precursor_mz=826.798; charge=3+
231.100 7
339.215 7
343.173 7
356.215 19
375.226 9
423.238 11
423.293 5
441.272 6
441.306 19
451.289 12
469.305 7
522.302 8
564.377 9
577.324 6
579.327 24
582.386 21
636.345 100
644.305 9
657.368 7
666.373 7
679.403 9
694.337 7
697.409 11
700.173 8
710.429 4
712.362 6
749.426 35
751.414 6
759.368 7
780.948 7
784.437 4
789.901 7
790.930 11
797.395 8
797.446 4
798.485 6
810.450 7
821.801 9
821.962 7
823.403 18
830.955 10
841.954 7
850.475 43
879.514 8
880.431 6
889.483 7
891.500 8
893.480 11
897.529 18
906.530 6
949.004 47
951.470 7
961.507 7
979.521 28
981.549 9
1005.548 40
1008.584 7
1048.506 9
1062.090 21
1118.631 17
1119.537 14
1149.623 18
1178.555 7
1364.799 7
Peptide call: ELLLLDVTPLSLGIETLGGVFTR with a sodium ion in place of a proton (+21.982 Da) (unlocalised)
Chance of being right: 0.90
Close rivals: nothing close
Precursor neutral mass: 2477.372 Da
Ion assignments: b3 356.215, y7(2+) 375.226, y3 423.238, int. LLDV 441.272, a4 441.306, b4-H2O 451.289, b4 469.305, y4 522.302, b5-H2O 564.377, y5 579.327, b5 582.386, y6 636.345, b6-H2O 679.403, b6 697.409, y7 749.426, y16(2+) 841.954, y8 850.475, b8-H2O 879.514, y17(2+) 891.500, b8 897.529, y18(2+) 949.004, y19(2+) 1005.548, y20(2+) 1062.090, y21(2+) 1118.631, b13 1364.799

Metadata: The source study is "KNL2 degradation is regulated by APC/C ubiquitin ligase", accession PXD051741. Origin (species): Arabidopsis thaliana. Sample conditions: extract: IgG bead affinity purification, in-gel tryptic digest. The proteins had been digested by trypsin. The peptides were measured on maXis.